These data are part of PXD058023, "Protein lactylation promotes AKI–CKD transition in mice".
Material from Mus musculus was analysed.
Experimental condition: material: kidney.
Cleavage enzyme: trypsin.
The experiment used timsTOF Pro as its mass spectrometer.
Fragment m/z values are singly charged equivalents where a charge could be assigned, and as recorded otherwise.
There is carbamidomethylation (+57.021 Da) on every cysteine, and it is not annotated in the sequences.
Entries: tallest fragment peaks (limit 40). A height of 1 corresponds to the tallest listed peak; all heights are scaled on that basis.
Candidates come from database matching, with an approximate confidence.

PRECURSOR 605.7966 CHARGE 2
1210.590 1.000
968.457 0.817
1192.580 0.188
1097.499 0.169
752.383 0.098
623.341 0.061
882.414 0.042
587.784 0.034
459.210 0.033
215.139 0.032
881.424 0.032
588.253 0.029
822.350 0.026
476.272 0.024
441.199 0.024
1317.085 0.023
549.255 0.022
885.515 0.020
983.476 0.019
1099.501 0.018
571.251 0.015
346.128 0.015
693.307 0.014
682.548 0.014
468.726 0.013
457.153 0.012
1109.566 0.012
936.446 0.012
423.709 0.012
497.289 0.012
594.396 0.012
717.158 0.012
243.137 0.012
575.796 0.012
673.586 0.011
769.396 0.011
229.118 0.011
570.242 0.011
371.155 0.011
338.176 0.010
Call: IESEEFK[Lactyl]EK [leaning]; alternatively IESEEFKEK[Lactyl] [doubtful]
These differ only in where the modification sits.
Source protein: BolA-like protein 3 (Bola3, Q8CEI1)
Organism: Mus musculus
Neutral mass: 1209.579 Da
Labelled peaks, taking the likeliest candidate: y3+ = 476.272, y4+ = 623.341, y5+ = 752.383, y6+ = 881.424, y7+ = 968.457, y8+ = 1097.499, y8++ = 549.255, b2+ = 243.137, b4+ = 459.210, b5+ = 588.253, b4-H2O+ = 441.199, b5-H2O+ = 570.242, a2+ = 215.139, precursor+ = 1210.590